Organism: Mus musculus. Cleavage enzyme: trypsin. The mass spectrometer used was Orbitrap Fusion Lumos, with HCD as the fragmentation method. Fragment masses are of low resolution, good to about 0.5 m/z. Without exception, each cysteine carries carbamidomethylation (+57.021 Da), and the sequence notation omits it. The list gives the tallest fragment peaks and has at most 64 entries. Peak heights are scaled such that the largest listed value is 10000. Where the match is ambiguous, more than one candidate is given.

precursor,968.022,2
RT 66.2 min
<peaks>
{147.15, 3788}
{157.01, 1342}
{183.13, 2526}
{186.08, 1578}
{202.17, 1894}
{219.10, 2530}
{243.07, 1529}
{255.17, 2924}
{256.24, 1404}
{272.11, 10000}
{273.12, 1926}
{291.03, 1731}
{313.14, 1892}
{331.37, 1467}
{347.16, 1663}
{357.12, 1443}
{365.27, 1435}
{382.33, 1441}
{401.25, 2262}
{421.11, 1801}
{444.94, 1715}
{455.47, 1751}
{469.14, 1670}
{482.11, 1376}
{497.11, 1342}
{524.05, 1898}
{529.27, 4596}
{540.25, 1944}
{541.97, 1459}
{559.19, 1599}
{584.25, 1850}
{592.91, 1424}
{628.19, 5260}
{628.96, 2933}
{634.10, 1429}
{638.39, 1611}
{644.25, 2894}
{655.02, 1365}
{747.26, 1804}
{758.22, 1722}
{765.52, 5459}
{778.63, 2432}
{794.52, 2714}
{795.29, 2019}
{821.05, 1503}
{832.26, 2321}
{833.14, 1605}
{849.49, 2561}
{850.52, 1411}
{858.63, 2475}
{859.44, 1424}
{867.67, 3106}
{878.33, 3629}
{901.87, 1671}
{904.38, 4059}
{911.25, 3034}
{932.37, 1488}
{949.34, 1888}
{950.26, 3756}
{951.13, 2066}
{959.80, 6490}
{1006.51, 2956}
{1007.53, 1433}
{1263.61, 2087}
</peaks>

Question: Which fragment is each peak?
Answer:
y1-H2O	157.01
b2	202.17
b3-H2O or y2-NH3	255.17
y2	272.11
b4-NH3	313.14
y3	401.25
y4	529.27
b6	559.19
y5	628.19
a7	644.25
y6	765.52
y16(2+)	867.67
y7	878.33
y17(2+) or b10-H2O	911.25
precursor-NH3(2+)	959.80
y8	1006.51
y8 iso1	1007.53
y11	1263.61

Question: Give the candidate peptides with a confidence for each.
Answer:
1) NSAGQTLSAVQLHVKEPR - 99%